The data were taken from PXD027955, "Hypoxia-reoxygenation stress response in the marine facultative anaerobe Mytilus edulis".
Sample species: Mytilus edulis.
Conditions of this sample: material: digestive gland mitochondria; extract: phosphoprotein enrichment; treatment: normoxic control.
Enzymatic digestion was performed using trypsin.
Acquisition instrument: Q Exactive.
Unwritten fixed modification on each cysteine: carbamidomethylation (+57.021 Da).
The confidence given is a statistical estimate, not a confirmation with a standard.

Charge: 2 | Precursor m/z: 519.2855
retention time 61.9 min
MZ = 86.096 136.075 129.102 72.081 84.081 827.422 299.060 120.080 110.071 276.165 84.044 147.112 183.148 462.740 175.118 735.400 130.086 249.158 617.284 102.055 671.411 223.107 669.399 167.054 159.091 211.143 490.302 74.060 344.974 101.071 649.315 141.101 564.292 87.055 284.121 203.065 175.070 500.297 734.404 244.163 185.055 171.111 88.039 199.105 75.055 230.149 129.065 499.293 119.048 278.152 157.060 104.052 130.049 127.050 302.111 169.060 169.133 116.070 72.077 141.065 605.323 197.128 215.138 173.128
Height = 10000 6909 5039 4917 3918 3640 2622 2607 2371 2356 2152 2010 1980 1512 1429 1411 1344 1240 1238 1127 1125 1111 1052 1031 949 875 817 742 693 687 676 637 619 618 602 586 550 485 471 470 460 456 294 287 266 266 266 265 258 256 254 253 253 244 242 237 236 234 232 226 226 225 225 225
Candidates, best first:
- LPPLPEDTR [98%]
Modified residues: none
Elemental formula: C46H76N12O15
Precursor error: +1.1 ppm
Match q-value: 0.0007
Residues whose order the peaks leave open: P3-L4, P5-D7
Fragment annotation: [(175.118, "y1"), (276.165, "y2"), (617.284, "y5"), (827.422, "y7"), (462.740, "y8^2"), (211.143, "b2"), (183.148, "a2"), (649.315, "PPLPED internal"), (74.060, "imm. T"), (84.044, "imm. E-18"), (86.096, "imm. L/I"), (88.039, "imm. D"), (102.055, "imm. E")]